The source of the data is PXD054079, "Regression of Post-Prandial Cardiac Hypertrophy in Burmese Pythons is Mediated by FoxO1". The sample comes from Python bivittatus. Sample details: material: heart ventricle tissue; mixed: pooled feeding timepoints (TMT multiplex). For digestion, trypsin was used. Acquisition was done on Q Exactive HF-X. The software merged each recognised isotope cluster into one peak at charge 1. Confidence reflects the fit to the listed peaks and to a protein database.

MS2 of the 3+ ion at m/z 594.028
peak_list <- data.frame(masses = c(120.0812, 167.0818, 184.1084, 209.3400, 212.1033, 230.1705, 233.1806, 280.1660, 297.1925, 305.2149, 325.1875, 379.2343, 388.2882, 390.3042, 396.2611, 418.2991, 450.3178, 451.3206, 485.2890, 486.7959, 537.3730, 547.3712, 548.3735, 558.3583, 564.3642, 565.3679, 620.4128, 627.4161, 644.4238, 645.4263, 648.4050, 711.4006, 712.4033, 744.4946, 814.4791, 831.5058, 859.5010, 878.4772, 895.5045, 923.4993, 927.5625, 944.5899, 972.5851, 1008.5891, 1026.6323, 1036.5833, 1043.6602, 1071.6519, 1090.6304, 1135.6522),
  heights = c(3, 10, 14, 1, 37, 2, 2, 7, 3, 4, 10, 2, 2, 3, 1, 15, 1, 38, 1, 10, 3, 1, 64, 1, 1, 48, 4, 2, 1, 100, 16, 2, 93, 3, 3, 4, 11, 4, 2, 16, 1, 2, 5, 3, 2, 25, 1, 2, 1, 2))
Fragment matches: y1 +K(tmtpro) at 451.3206 | y2 +P at 548.3735 | y3 +P at 645.4263 | y4 +V at 744.4946 | b1 +(tmtpro)-L at 418.2991 | b2 +F at 565.3679 | b3 +M(ox) at 712.4033 | b5 +PN at 923.4993 | b6 +L at 1036.5833 | b7 +V at 1135.6522 | y3-H2O at 627.4161 | b3-CH4SO at 648.4050 | b5-CH4SO at 859.5010 | b6-CH4SO at 972.5851 | b7-CH4SO at 1071.6519 | a1 at 390.3042 | a2 at 537.3730 | a5 at 895.5045 | a6 at 1008.5891 | internal PN-CO at 184.1084 | internal PN at 212.1033 | internal PNL at 325.1875 | F immonium at 120.0812 | whole tag at 305.2149
Top candidate: (tmtpro)-LFM(ox)PNLVPPK(tmtpro), high, 99%
PTMs: a TMTpro tag on the N-terminus, oxidation on M3 and a TMTpro tag on K10; Chemical formula: C72[13C]14H140N14[15N]4O19S; Explained intensity: 88%; Backbone bonds with an ion: 8 of 9; Protein match: Troponin T, cardiac muscle isoform X1 (TNNT2, A0A9F2N9I6); Protein positions: 55-64; Precursor neutral mass: 1779.062 Da; Residues whose order the peaks leave open: P4-N5